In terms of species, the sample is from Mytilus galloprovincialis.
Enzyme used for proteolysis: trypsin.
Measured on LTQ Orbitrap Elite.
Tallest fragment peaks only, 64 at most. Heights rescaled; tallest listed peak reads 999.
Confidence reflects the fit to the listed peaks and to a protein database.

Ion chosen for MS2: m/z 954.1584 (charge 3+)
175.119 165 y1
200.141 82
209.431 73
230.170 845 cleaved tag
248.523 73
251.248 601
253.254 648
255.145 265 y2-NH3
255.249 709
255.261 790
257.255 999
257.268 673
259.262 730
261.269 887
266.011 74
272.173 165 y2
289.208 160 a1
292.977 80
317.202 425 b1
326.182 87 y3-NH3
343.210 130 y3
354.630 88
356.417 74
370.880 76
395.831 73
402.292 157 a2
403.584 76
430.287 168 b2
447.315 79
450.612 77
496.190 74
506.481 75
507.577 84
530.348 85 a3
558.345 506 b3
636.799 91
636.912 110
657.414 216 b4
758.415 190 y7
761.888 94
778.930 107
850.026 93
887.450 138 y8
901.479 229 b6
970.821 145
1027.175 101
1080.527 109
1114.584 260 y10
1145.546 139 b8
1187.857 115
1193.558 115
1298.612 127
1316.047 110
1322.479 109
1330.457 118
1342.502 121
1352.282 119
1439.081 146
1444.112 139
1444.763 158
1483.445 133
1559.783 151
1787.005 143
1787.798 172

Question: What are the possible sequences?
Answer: (+229.16)-SLQVEDEDDK(+229.16)ENIESNLTAPR 99%

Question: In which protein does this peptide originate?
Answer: C2 domain-containing protein (MGAL_10B067015, A0A8B6FZ76), residues 491 to 511; the same sequence is also encoded elsewhere (other genes: 2).

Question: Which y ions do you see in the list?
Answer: y1, y2, y3, y7, y8 and y10.